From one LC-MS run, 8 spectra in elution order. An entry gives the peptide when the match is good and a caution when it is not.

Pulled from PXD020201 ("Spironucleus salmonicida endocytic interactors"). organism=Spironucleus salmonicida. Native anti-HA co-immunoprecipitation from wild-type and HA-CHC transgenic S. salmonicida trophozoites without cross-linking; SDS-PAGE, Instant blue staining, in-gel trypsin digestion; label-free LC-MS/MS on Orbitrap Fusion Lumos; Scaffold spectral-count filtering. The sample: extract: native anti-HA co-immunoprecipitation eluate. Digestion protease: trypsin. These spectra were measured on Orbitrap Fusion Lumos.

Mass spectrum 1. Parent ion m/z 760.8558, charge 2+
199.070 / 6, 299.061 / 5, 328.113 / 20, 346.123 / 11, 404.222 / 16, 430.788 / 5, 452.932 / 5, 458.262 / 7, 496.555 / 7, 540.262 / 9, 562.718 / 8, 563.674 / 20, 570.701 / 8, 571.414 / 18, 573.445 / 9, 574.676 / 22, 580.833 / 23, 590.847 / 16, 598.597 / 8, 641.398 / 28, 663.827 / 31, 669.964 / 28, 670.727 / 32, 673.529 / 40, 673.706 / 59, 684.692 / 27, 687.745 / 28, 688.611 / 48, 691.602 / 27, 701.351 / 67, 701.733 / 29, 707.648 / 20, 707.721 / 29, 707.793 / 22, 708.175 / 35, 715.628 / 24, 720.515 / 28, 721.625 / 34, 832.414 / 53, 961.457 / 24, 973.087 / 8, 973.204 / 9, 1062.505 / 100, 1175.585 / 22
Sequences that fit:
- ESEITEAEIDQTR (prob. 90%)
Explained peaks: 199.070 b(2)-H2O; 328.113 b(3)-H2O; 346.123 b(3); 404.222 y(3); 832.414 y(7); 961.457 y(8); 1062.505 y(9); 1175.585 y(10)

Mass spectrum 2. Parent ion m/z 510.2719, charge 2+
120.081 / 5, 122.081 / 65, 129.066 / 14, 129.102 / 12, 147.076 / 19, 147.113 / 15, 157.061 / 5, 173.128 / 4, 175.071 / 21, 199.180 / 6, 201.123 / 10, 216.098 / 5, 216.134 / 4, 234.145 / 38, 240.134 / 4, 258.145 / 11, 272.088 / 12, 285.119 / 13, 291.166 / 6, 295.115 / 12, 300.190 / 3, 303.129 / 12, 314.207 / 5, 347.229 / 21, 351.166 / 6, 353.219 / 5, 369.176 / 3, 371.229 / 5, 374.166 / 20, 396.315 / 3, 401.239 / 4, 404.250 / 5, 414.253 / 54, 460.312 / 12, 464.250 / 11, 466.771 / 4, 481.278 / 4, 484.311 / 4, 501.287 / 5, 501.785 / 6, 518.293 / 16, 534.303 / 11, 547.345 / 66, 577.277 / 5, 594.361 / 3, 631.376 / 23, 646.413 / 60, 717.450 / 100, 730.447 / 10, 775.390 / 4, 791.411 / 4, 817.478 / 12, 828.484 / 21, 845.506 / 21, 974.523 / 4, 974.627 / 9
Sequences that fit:
- DSSVINLSGK (prob. 90%)
Explained peaks: 129.102 y(1)-H2O; 147.113 y(1); 175.071 a(2); 272.088 b(3)-H2O; 291.166 y(3); 404.250 y(4); 518.293 y(5); 631.376 y(6); 730.447 y(7); 817.478 y(8)

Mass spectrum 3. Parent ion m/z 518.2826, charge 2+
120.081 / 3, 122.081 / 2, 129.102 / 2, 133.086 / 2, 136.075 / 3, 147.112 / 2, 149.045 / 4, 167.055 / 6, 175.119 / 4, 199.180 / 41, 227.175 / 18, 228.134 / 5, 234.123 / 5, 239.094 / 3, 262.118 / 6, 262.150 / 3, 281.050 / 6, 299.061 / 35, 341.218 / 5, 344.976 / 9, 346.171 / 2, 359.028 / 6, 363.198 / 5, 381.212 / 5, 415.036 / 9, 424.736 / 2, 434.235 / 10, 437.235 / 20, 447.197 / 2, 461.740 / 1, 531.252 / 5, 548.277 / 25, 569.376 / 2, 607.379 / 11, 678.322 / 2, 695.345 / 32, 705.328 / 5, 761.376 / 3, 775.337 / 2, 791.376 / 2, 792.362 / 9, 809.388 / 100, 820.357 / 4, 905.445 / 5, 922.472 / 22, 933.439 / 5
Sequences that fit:
- ILNFNATSR (prob. 99%)
Explained peaks: 120.081 imm(F); 175.119 y(1); 199.180 a(2); 227.175 b(2); 228.134 int. LN; 234.123 int. NF-CO; 262.118 int. NF; 262.150 y(2); 341.218 b(3); 346.171 y(3)-NH3; 363.198 y(3); 434.235 y(4); 447.197 int. NFNA; 461.740 y(8)++; 531.252 y(5)-NH3; 548.277 y(5); 678.322 y(6)-NH3; 695.345 y(6); 791.376 y(7)-H2O; 792.362 y(7)-NH3; 809.388 y(7); 905.445 y(8)-NH3; 922.472 y(8)

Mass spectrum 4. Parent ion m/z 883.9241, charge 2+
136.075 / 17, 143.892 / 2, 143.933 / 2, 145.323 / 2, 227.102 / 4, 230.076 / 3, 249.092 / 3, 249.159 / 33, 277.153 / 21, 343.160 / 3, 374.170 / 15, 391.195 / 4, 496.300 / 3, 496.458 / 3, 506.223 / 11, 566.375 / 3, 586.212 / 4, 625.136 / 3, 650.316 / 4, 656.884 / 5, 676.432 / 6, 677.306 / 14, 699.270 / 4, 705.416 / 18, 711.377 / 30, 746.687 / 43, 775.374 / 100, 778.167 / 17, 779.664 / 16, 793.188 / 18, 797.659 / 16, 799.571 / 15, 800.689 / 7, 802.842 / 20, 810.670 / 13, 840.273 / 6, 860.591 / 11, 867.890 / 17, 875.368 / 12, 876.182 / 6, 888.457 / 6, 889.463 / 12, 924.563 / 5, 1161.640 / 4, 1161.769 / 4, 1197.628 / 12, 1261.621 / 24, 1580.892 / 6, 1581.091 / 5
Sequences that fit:
- YINDPEFIPQQM[+15.9949]QK (prob. 90%)
Explained peaks: 136.075 imm(Y); 249.159 a(2); 277.153 b(2); 343.160 int. IND; 374.170 b(3)-NH3; 391.195 b(3); 506.223 b(4); 711.377 y(6)-CH4SO; 775.374 y(6); 888.457 y(7); 1197.628 y(10)-CH4SO; 1261.621 y(10)

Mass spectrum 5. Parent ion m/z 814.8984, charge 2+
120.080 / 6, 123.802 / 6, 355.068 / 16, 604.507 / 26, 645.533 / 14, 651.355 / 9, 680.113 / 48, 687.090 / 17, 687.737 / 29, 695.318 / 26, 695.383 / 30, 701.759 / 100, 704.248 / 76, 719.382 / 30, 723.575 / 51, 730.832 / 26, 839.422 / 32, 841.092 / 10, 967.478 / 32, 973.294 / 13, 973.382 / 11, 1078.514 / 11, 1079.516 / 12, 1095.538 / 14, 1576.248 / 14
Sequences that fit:
- AFDSLQQAQSTFASK (prob. 60%)
Explained peaks: 120.080 imm(F); 839.422 y(8); 967.478 y(9); 1078.514 y(10)-NH3; 1079.516 y(10)-NH3 isotope; 1095.538 y(10)

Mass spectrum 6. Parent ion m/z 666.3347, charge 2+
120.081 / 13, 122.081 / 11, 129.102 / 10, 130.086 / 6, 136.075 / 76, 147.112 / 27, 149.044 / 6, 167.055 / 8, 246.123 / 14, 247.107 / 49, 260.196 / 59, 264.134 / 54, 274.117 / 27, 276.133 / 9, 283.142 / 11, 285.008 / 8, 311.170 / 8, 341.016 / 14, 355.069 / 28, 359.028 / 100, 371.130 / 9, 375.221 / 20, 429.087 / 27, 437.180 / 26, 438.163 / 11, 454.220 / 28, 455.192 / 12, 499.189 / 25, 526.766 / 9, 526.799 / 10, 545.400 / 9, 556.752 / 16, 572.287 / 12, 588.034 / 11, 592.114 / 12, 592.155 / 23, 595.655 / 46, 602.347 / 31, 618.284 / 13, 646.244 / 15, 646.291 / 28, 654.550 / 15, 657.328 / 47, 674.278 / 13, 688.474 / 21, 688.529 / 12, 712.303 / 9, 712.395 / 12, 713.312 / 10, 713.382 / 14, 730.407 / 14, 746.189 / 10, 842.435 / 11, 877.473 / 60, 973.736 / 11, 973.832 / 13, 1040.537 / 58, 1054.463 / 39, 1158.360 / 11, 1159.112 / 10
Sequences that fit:
- QYYFQNIDLK (prob. 99%)
Explained peaks: 120.081 imm(F); 129.102 y(1)-H2O; 130.086 y(1)-NH3; 136.075 imm(Y); 147.112 y(1); 260.196 y(2); 264.134 a(2); 274.117 b(2)-H2O; 276.133 int. FQ; 375.221 y(3); 437.180 b(3)-H2O; 438.163 b(3)-NH3; 455.192 b(3); 602.347 y(5); 657.328 precursor-H2O++; 712.303 b(5)-H2O; 712.395 y(6)-H2O; 713.382 y(6)-NH3; 730.407 y(6); 877.473 y(7); 1040.537 y(8); 1054.463 b(8)-H2O

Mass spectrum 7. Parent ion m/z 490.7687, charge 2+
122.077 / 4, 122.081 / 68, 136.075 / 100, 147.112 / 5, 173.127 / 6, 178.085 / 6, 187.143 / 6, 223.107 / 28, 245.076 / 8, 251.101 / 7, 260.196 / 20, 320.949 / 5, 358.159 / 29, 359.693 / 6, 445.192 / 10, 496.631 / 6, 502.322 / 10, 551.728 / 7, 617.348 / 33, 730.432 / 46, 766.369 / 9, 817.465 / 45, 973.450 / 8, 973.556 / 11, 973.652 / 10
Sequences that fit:
- YSIDEILK (prob. 99%)
Explained peaks: 136.075 imm(Y); 147.112 y(1); 223.107 a(2); 245.076 int. DE; 251.101 b(2); 260.196 y(2); 358.159 int. IDE; 445.192 int. SIDE; 502.322 y(4); 617.348 y(5); 730.432 y(6); 817.465 y(7)

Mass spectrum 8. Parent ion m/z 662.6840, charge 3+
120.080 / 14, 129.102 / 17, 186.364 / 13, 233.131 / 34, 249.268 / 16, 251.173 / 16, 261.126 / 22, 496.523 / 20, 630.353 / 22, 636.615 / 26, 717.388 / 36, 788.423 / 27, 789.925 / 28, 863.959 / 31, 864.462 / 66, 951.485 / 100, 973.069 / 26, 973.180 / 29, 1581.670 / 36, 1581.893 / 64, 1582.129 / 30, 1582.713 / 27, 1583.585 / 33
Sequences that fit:
- M[+15.9949]IFEIGSLKYASPATVSR (prob. 90%)
Explained peaks: 120.080 imm(F); 233.131 a(2); 261.126 b(2); 630.353 y(6); 717.388 y(7); 788.423 y(8); 789.925 y(15)++; 951.485 y(9)